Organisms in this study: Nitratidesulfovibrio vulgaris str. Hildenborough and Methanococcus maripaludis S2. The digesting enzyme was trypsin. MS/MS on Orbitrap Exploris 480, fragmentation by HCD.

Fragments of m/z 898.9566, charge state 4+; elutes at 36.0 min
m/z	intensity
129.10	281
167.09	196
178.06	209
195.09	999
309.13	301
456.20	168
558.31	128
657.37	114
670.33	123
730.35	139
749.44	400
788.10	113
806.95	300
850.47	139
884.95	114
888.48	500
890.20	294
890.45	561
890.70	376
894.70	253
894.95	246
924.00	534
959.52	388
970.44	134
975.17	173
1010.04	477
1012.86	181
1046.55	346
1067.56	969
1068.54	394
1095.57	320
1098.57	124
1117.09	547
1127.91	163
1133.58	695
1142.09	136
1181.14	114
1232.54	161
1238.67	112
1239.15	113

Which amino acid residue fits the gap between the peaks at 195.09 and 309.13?
The gap equals 114.04 and corresponds to asparagine (N), which has a residue mass of 114.04.

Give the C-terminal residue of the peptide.
R = arginine.

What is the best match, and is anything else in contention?
GHNFTLNADFDKVDTAAYDALVVPGGRAPEYIR
Chance of being right: 99%
Other possibilities: none found

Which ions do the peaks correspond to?
y10 2+ = 558.31; y12 2+ = 657.37; y14 2+ = 749.44; y15 2+ = 806.95; y16 2+ = 888.48; y17 2+ = 924.00; y18 2+ = 959.52; y19 2+ = 1010.04; y20 2+ = 1067.56; y21 2+ = 1117.09; y22 2+ = 1181.14; y23 2+ = 1238.67; y27 3+ = 975.17; y28 3+ = 1012.86; y29 3+ = 1046.55; y30 3+ = 1095.57; y31 3+ = 1133.58; b2 = 195.09; b3 = 309.13; b4 = 456.20; b6 = 670.33; b9 = 970.44; b11 = 1232.54; b13 2+ = 730.35; y10-NH3 = 1098.57; a2 = 167.09; precursor-NH3 4+ = 894.70; precursor-NH3 4+ M+1 = 894.95

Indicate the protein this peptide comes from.
ThiJ/PfpI family protein (DVU_0995, Q72DD4, Nitratidesulfovibrio vulgaris), residues 64 to 96.

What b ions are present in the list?
b2, b3, b4, b6, b9, b11 and b13.